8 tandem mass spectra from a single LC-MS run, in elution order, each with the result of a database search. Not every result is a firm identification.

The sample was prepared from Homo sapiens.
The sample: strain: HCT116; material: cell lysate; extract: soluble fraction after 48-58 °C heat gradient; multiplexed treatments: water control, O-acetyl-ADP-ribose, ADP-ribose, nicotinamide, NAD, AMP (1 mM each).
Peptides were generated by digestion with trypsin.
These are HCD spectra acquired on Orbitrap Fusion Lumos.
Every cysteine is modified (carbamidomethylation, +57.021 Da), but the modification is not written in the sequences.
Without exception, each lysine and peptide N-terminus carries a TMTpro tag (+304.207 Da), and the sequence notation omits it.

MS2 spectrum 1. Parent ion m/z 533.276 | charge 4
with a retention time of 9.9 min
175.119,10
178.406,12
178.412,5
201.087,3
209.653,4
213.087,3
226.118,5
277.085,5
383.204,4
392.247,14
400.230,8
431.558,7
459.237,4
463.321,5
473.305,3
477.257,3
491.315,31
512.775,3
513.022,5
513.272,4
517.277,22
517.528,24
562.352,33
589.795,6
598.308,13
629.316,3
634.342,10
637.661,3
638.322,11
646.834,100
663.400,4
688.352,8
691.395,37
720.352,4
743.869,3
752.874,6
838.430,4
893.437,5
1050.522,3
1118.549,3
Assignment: SVAEM[Oxidation]PQNYRPHPQR
Est. probability: 99%
Calculated monoisotopic mass: 2129.0761 Da | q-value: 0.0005 | Residues the ladder does not order: Q7-N8, Y9-R10, P11-H12, P13-Q14
Peak annotations: 646.834 -> y10^2; 691.395 -> b4; 562.352 -> b3; 491.315 -> b2; 517.528 -> precursor-64^4 iso1; 517.277 -> precursor-64^4; 392.247 -> b1; 598.308 -> y9^2; 638.322 -> y10-17^2; 634.342 -> y5; 175.119 -> y1; 400.230 -> y3; 688.352 -> y11-64^2; 431.558 -> y10^3; 589.795 -> y9-17^2; 226.118 -> internal PQ; 463.321 -> a2; 277.085 -> internal EM[Oxidation]; 720.352 -> y11^2; 663.400 -> a4; 383.204 -> y3-17; 838.430 -> b5; 473.305 -> b2-18; 477.257 -> y7^2; 1050.522 -> y8-17; 201.087 -> internal AE

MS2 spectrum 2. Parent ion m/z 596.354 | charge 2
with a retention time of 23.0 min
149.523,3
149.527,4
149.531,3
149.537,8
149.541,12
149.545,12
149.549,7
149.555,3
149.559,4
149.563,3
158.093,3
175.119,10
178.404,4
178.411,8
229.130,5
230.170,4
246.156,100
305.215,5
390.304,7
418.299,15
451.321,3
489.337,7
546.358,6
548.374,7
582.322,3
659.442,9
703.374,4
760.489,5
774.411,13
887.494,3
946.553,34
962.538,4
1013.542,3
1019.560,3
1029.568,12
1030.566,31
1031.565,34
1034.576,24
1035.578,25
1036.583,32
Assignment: IAGLTADAR
Est. probability: 99%
Calculated monoisotopic mass: 1190.6944 Da | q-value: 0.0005 | Residues the ladder does not order: A6-D7
Peak annotations: 246.156 -> y2; 946.553 -> b7; 418.299 -> b1; 774.411 -> y8; 175.119 -> y1; 659.442 -> b4; 489.337 -> b2; 390.304 -> a1; 546.358 -> b3; 760.489 -> b5; 229.130 -> y2-17; 305.215 -> whole tag; 703.374 -> y7; 158.093 -> y1-17

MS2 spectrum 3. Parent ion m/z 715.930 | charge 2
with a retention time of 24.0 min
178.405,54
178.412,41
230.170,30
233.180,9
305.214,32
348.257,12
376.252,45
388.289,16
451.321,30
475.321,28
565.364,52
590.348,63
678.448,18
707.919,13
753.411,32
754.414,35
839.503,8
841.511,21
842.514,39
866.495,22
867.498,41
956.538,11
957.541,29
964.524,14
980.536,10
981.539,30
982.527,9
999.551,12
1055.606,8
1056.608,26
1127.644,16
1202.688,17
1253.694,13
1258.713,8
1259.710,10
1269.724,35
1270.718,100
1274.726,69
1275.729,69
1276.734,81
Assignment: AVDYINK
Est. probability: 99%
Calculated monoisotopic mass: 1429.8426 Da | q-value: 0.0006 | Residues the ladder does not order: none
Peak annotations: 590.348 -> b3; 565.364 -> y2; 376.252 -> b1; 305.214 -> whole tag; 753.411 -> b4; 451.321 -> y1; 475.321 -> b2; 866.495 -> b5; 841.511 -> y4; 678.448 -> y3; 348.257 -> a1; 956.538 -> y5; 980.536 -> b6; 1055.606 -> y6

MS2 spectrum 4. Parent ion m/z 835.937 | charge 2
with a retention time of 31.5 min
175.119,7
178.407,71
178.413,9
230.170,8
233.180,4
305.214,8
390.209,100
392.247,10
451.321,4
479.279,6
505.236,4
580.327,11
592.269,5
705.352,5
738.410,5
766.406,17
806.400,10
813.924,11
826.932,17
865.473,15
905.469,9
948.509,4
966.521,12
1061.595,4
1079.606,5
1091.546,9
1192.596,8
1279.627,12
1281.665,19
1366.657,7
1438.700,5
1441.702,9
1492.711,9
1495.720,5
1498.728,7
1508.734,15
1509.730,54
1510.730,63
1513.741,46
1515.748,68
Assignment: SSTWVTLSDGTGR
Est. probability: 99%
Calculated monoisotopic mass: 1669.8596 Da | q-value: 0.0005 | Residues the ladder does not order: G10-G12
Peak annotations: 390.209 -> y4; 1281.665 -> b9; 766.406 -> b4; 826.932 -> precursor-18^2; 865.473 -> b5; 1279.627 -> y12; 966.521 -> b6; 580.327 -> b3; 392.247 -> b1; 806.400 -> y8; 905.469 -> y9; 1091.546 -> y10; 305.214 -> whole tag; 1192.596 -> y11; 175.119 -> y1; 479.279 -> b2; 592.269 -> y6; 705.352 -> y7; 738.410 -> a4; 1079.606 -> b7; 1061.595 -> b7-18; 948.509 -> b6-18; 505.236 -> y5

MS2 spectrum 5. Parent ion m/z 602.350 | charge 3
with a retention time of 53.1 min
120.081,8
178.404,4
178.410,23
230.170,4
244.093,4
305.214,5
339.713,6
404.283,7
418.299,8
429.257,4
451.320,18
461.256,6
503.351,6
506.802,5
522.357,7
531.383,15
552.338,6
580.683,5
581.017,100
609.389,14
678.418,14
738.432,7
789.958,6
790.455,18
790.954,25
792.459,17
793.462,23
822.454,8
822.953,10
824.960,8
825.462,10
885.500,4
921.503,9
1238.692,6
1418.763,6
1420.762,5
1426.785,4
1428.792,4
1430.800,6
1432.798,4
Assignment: VVPEM[Oxidation]TEILK and a sodium ion in place of a proton (+21.982 Da), position not fixed by the fragments
Est. probability: 30%
Peak annotations: 581.017 -> precursor-64^3; 451.320 -> y1; 404.283 -> b1; 1238.692 -> y8-64; 503.351 -> b2; 305.214 -> whole tag

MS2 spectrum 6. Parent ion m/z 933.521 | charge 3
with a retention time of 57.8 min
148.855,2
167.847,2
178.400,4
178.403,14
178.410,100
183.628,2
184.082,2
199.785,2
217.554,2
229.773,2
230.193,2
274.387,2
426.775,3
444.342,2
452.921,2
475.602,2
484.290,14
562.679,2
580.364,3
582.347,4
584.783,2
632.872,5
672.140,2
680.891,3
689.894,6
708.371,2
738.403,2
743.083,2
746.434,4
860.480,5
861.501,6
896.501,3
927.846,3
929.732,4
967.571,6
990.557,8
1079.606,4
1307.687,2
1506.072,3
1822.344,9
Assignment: KDDPVTNLNNAFE[Dehydrated]VAEK
Est. probability: 85%
Calculated monoisotopic mass: 2797.5432 Da | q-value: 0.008 | Residues the ladder does not order: K1-D2, P4-V5, A11-F12, E13-A15, E16-K17
Peak annotations: 484.290 -> b3^2; 990.557 -> y6-18; 689.894 -> b7^2; 861.501 -> y5; 967.571 -> b3; 860.480 -> b10^2; 632.872 -> b6^2; 582.347 -> b5^2; 746.434 -> b8^2; 1079.606 -> y7; 426.775 -> b2^2; 580.364 -> y2; 680.891 -> b7-18^2; 927.846 -> precursor-17^3; 1307.687 -> y9

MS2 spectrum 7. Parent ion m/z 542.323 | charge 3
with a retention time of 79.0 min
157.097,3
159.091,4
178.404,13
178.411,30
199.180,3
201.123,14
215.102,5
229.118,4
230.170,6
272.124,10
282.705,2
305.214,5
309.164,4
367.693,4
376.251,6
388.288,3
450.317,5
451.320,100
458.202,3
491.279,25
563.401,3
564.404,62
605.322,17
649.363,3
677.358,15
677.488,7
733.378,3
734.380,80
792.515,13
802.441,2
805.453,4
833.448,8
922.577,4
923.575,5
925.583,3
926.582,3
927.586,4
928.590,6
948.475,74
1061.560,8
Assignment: ADWGVDLLK
Est. probability: 99%
Calculated monoisotopic mass: 1623.9481 Da | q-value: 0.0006 | Residues the ladder does not order: none
Peak annotations: 451.320 -> y1; 734.380 -> b4; 948.475 -> b6; 564.404 -> y2; 491.279 -> b2; 677.358 -> b3; 201.123 -> internal DL-28; 792.515 -> y4; 272.124 -> internal GVD; 833.448 -> b5; 1061.560 -> b7; 677.488 -> y3; 376.251 -> b1; 215.102 -> internal VD; 305.214 -> whole tag; 229.118 -> internal DL; 159.091 -> immonium W; 805.453 -> a5; 649.363 -> a3; 157.097 -> internal GV; 458.202 -> internal DWGV; 282.705 -> y2^2

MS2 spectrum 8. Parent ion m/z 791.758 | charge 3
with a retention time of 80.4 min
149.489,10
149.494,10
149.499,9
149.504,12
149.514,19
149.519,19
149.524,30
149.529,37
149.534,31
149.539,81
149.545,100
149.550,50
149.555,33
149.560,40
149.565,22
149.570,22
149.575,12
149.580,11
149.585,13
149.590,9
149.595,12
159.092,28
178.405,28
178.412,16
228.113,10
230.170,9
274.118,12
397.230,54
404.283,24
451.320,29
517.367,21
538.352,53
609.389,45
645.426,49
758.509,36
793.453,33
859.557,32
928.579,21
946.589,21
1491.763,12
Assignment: VLQLTSWDEDAW[Oxidation]ASK
Est. probability: 65%
Not ruled out: VLQLTSW[Oxidation]DEDAWASK 5%
Peak annotations under the best match: 397.230 -> y4-18^2; 538.352 -> y2; 645.426 -> b3; 609.389 -> y3; 758.509 -> b4; 793.453 -> y4-18; 859.557 -> b5; 451.320 -> y1; 159.092 -> immonium W; 404.283 -> b1; 946.589 -> b6; 928.579 -> b6-18; 517.367 -> b2; 1491.763 -> b10; 274.118 -> internal SW